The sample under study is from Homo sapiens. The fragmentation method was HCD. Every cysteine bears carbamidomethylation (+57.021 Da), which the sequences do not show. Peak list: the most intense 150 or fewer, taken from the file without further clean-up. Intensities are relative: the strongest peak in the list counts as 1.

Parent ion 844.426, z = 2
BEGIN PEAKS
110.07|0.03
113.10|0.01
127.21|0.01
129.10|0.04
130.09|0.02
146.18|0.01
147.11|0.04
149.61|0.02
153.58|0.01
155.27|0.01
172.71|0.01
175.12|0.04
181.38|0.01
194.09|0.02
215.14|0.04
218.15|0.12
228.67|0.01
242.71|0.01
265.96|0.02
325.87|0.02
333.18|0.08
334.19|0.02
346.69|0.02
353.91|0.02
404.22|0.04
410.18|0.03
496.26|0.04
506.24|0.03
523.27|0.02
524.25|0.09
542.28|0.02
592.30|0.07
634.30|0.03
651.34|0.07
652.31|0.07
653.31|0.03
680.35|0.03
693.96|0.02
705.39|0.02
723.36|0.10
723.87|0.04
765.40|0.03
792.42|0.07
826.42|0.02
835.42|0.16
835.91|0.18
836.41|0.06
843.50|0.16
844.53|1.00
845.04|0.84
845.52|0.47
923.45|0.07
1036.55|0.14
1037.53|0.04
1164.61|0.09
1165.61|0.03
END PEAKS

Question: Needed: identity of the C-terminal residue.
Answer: K (lysine).

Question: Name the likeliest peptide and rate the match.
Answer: EISGHQLMSLSTADAK 99%

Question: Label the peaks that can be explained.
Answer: {"110.07": "imm H", "129.10": "y1-H2O", "130.09": "y1-NH3", "147.11": "y1", "215.14": "a2", "218.15": "y2", "333.18": "y3", "334.19": "y3 isotope", "404.22": "y4", "410.18": "SGHQ internal", "496.26": "a5", "506.24": "b5-H2O", "524.25": "b5", "592.30": "y6", "634.30": "b6-H2O", "651.34": "y12²⁺", "652.31": "b6", "653.31": "b6 isotope", "705.39": "y7", "723.36": "y14²⁺", "723.87": "y14²⁺ isotope", "765.40": "b7", "792.42": "y8", "835.42": "precursor-H2O²⁺", "835.91": "precursor-NH3²⁺", "836.41": "precursor-NH3²⁺ isotope", "923.45": "y9", "1036.55": "y10", "1164.61": "y11", "1165.61": "y11 isotope"}